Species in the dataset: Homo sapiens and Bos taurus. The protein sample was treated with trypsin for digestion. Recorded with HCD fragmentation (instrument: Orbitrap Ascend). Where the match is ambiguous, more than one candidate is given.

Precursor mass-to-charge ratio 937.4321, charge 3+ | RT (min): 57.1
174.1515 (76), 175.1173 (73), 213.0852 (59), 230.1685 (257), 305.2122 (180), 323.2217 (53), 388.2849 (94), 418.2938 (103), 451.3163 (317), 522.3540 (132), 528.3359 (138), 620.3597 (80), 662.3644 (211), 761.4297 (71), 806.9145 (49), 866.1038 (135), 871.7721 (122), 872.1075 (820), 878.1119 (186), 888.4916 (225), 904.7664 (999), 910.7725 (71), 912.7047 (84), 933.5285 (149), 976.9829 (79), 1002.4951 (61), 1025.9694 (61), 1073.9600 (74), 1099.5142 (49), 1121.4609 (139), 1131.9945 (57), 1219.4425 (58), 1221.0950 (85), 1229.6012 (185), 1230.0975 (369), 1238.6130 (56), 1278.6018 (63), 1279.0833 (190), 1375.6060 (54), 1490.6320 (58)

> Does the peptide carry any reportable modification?
Yes, the peptide has a TMTpro tag on the N-terminus, phosphorylation on S6, phosphorylation on S12, a TMTpro tag on K14 and a TMTpro tag on K16.

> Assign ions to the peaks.
y1 451.3163
y4++ 528.3359
b1 418.2938
b3 662.3644
b4 761.4297
y6-H3PO4++ 620.3597
y9-H3PO4++ 806.9145
y13-H3PO4++ 1025.9694
b7-H3PO4 1002.4951
b10-H3PO4 1375.6060
b11-H3PO4 1490.6320
parent-H3PO4+++ 904.7664
cleaved tag 305.2122

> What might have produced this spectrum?
[TMTpro]-IEDVGS[Phospho]DEEDDS[Phospho]GK[TMTpro]DK[TMTpro] (99%)

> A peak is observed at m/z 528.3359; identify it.
The peak at m/z 528.3359 is assigned to y4++, which represents the last 4 residues (GKDK), charge 2+.

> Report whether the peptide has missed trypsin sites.
1 left uncut: after K14.